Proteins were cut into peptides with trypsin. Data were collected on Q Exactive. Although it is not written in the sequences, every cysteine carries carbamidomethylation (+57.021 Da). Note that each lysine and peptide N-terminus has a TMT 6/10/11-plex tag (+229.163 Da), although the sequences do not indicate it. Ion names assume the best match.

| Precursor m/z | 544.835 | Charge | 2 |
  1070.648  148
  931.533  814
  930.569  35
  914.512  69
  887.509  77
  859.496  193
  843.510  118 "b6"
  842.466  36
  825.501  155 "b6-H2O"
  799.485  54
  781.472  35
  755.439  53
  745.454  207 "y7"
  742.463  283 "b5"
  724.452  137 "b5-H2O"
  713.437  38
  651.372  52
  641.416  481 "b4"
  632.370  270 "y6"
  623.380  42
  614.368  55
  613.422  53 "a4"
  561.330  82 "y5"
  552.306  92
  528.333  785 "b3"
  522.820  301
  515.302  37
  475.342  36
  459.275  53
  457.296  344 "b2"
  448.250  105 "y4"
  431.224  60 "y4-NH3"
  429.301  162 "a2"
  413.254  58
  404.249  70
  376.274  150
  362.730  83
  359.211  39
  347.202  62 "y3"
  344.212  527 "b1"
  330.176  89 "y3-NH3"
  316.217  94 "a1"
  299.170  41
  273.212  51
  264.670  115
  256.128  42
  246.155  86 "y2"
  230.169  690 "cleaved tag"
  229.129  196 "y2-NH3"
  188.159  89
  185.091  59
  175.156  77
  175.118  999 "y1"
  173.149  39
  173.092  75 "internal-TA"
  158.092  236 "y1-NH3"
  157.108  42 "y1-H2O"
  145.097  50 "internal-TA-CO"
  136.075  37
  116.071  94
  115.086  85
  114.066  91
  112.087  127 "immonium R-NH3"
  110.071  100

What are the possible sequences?
1) NIAITTAR	confident

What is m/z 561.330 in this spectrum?
m/z 561.330 corresponds to y5, i.e. the last 5 residues (ITTAR), charge 1+.